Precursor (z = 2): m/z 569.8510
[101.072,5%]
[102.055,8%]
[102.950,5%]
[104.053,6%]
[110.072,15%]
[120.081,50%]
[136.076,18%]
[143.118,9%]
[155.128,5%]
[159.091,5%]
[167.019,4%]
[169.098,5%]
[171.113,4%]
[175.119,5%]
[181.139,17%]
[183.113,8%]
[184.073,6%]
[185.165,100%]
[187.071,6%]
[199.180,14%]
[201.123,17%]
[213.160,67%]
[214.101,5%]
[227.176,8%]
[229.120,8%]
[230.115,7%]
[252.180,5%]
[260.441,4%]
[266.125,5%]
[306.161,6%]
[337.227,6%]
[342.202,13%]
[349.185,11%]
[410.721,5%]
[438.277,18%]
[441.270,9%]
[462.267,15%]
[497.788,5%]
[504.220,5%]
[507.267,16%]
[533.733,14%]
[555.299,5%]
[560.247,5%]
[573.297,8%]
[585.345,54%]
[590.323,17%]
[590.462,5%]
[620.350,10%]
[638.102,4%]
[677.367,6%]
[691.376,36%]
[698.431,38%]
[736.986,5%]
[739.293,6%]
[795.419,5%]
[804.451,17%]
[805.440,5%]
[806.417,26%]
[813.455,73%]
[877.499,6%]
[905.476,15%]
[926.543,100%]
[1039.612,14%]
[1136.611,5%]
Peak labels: 181.14 = y1, 337.23 = y3, 438.28 = y4, 585.35 = y5, 698.43 = y6, 813.46 = y7, 926.54 = y8, 213.16 = b2, 441.27 = b4, 185.17 = a2, 199.18 = int LL-28, 201.12 = int LD-28, 227.18 = int LL, 229.12 = int LD, 342.20 = int LLD, 120.08 = F immonium
ID: VLLDIFTGVR[Label:13C(6)], 99%
Elemental formula: C47[13C]6H89N13O14
Calculated monoisotopic mass: 1137.6853 Da
Mass error: +1.9 ppm
Share of listed intensity explained: 59%
Backbone bonds with an ion: 7 of 9
Source protein: DNA ligase 3 (LIG3, P49916)
Taxon: Homo sapiens

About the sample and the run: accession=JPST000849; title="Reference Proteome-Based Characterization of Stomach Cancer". This one is from Homo sapiens. Experimental condition: strain: SNU-1; material: cells; health: stomach cancer; fraction: fraction 7. Cleaved with trypsin. Instrument used: Q Exactive. Fragmentation used: HCD.